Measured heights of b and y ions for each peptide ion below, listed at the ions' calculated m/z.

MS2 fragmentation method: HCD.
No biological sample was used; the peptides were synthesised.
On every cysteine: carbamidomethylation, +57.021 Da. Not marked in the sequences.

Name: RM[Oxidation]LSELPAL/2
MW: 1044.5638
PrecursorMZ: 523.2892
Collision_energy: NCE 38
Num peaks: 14
132.1019 124 y_1+
203.1390 99 y_2+
252.6336 6 b_4++
300.1918 457 y_3+
304.1438 6 b_2+
317.1549 6 b_5++
373.6969 7 b_6++
413.2758 12 y_4+
417.2278 33 b_3+
504.2599 24 b_4+
542.3184 31 y_5+
633.3025 999 b_5+
746.3865 883 b_6+
914.4764 62 b_8+

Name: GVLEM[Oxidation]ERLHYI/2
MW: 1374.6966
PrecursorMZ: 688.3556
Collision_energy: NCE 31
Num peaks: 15
157.0972 344 b_2+
270.1812 229 b_3+
295.1652 621 y_2+
432.2242 290 y_3+
541.2766 999 b_9++
553.7686 181 y_8++
610.3106 259 y_9++
622.8082 243 b_10++
675.3018 173 b_6+
830.4519 315 y_6+
831.4029 248 b_7+
944.4870 478 b_8+
977.4873 322 y_7+
1081.5459 395 b_9+
1106.5299 427 y_8+

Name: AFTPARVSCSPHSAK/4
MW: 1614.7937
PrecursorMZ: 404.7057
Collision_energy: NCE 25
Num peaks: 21
147.1128 35 y_1+
218.1499 16 y_2+
219.1128 123 b_2+
221.6241 4 y_4++
270.1505 29 y_5++
305.1819 33 y_3+
313.6665 6 y_6++
320.1605 26 b_3+
400.5365 12 y_11+++
432.8874 999 y_12+++
437.1978 6 y_8++
442.2408 27 y_4+
466.5700 559 y_13+++
490.5700 5 b_14+++
539.2936 85 y_5+
564.7826 18 y_10++
600.3011 173 y_11++
626.3256 29 y_6+
648.8275 504 y_12++
699.3513 16 y_13++
786.3563 11 y_7+

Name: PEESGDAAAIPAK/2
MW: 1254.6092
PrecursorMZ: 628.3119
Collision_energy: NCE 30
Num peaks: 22
147.1128 121 y_1+
218.1499 61 y_2+
227.1026 410 b_2+
315.2027 999 y_3+
356.1452 190 b_3+
428.2867 80 y_4+
443.1772 71 b_4+
499.3239 38 y_5+
515.2642 11 y_11++
570.3610 41 y_6+
579.7855 13 y_12++
615.2256 91 b_6+
641.3981 71 y_7+
686.2628 38 b_7+
756.4250 26 y_8+
757.2999 38 b_8+
813.4465 95 y_9+
828.3370 174 b_9+
900.4785 146 y_10+
941.4211 105 b_10+
1029.5211 261 y_11+
1158.5637 119 y_12+

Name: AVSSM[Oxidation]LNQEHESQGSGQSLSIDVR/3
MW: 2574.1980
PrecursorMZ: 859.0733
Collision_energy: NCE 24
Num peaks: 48
171.1128 211 b_2+
175.1190 53 y_1+
258.1448 59 b_3+
274.1874 306 y_2+
389.2143 104 y_3+
459.2562 30 y_8++
492.2122 50 b_5+
502.2984 49 y_4+
557.2533 9 b_10++
559.7936 44 y_11++
589.3304 284 y_5+
605.2963 47 b_6+
621.7746 32 b_11++
623.8229 48 y_12++
665.2906 27 b_12++
667.3389 17 y_13++
702.4145 147 y_6+
719.3392 17 b_7+
729.3199 94 b_13++
757.8306 78 b_14++
789.4465 369 y_7+
800.3897 83 y_15++
801.3467 88 b_15++
829.8574 57 b_16++
847.3978 179 b_8+
864.9110 100 y_16++
893.8867 121 b_17++
917.5051 92 y_8+
928.9403 127 y_17++
937.4027 100 b_18++
974.5266 248 y_9+
976.4404 26 b_9+
985.9617 419 y_18++
993.9447 44 b_19++
1037.4607 14 b_20++
1042.5038 290 y_19++
1061.5586 110 y_10+
1116.0215 156 y_20++
1118.5801 242 y_11+
1151.5162 76 b_22++
1159.5375 245 y_21++
1203.0535 999 y_22++
1242.5419 15 b_11+
1246.6385 52 y_12+
1329.5740 40 b_12+
1333.6707 46 y_13+
1457.6326 45 b_13+
1514.6541 15 b_14+

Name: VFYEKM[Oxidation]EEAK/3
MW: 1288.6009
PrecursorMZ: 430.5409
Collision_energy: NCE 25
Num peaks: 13
147.1128 74 y_1+
218.1499 121 y_2+
247.1441 147 b_2+
347.1925 18 y_3+
376.1864 51 y_6++
410.2074 14 b_3+
440.7077 69 y_7++
476.2351 33 y_4+
522.2393 999 y_8++
595.7736 743 y_9++
623.2705 39 y_5+
751.3655 63 y_6+
880.4081 56 y_7+

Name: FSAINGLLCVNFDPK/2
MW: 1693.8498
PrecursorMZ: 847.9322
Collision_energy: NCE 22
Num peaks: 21
147.1128 75 y_1+
244.1656 863 y_2+
306.1448 252 b_3+
359.1925 226 y_3+
419.2289 339 b_4+
533.2719 111 b_5+
590.2933 69 b_6+
620.3038 312 y_5+
695.3634 101 y_12++
703.3774 191 b_7+
719.3723 104 y_6+
730.8820 88 y_13++
816.4614 219 b_8+
879.4029 898 y_7+
992.4870 862 y_8+
1075.5604 91 b_10+
1105.5710 209 y_9+
1162.5925 623 y_10+
1276.6354 999 y_11+
1389.7195 84 y_12+
1451.6987 372 b_13+

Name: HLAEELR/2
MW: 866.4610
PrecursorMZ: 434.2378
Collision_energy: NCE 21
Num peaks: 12
175.1190 43 y_1+
251.1503 671 b_2+
288.2030 281 y_2+
322.1874 42 b_3+
365.7083 9 y_6++
417.2456 38 y_3+
451.2299 29 b_4+
546.2882 85 y_4+
580.2725 187 b_5+
617.3253 999 y_5+
693.3566 30 b_6+
730.4094 394 y_6+

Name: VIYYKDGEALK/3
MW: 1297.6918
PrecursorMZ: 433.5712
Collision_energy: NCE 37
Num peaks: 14
147.1128 946 y_1+
213.1598 317 b_2+
260.1969 449 y_2+
331.2340 445 y_3+
376.2231 8 b_3+
380.7136 206 y_7++
460.2766 71 y_4+
462.2453 154 y_8++
517.2980 639 y_5+
543.7769 74 y_9++
632.3250 999 y_6+
760.4199 751 y_7+
923.4833 312 y_8+
1086.5466 35 y_9+

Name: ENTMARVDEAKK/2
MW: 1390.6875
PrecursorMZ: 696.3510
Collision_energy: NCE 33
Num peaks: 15
147.1128 738 y_1+
244.0928 172 b_2+
275.2078 491 y_2+
345.1405 93 b_3+
346.2449 347 y_3+
475.2875 349 y_4+
524.2844 117 y_9++
623.2982 128 b_11++
631.8297 231 y_11++
916.5211 85 y_8+
917.4146 719 b_8+
1046.4572 820 b_9+
1117.4943 999 b_10+
1148.6093 117 y_10+
1245.5892 909 b_11+

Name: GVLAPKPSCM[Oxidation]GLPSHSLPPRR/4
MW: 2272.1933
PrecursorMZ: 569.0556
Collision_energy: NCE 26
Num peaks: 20
157.0972 119 b_2+
175.1190 49 y_1+
270.1812 222 b_3+
341.2183 93 b_4+
349.5333 19 y_9+++
523.7963 264 y_9++
557.7728 35 b_11++
569.9521 168 y_15+++
608.8491 91 y_11++
612.6505 79 y_16+++
645.0013 999 y_17+++
668.6804 574 y_18+++
682.3668 24 y_12++
700.3678 20 b_20+++
706.3751 584 y_19+++
762.3821 17 y_13++
774.8867 15 b_15++
854.4245 396 y_15++
918.4720 30 y_16++
966.9984 30 y_17++

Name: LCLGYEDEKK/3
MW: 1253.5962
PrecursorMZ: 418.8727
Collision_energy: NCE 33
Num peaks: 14
147.1128 656 y_1+
260.1423 51 y_4++
274.1220 521 b_2+
275.2078 407 y_2+
404.2504 165 y_3+
406.1953 144 y_6++
434.7060 211 y_7++
444.2275 103 b_4+
491.2480 180 y_8++
519.2773 350 y_4+
571.2634 126 y_9++
648.3199 324 y_5+
811.3832 182 y_6+
868.4047 999 y_7+

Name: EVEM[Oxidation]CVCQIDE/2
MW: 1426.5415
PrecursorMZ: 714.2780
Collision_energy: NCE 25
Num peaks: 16
148.0604 213 y_1+
229.1183 185 b_2+
263.0874 999 y_2+
358.1609 57 b_3+
376.1714 119 y_3+
504.2300 111 y_4+
505.1963 62 b_4+
664.2607 246 y_5+
665.2269 116 b_5+
764.2953 359 b_6+
923.3597 67 y_7+
924.3260 188 b_7+
1052.3845 446 b_8+
1070.3951 32 y_8+
1165.4686 276 b_9+
1280.4956 20 b_10+

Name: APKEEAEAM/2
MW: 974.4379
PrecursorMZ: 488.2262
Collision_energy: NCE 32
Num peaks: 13
150.0583 999 y_1+
169.0972 56 b_2+
221.0954 284 y_2+
297.1921 42 b_3+
378.1821 87 b_7++
426.2347 76 b_4+
452.7077 38 y_8++
555.2773 128 b_5+
626.3144 236 b_6+
755.3570 443 b_7+
807.3553 45 y_7+
826.3941 321 b_8+
904.4081 33 y_8+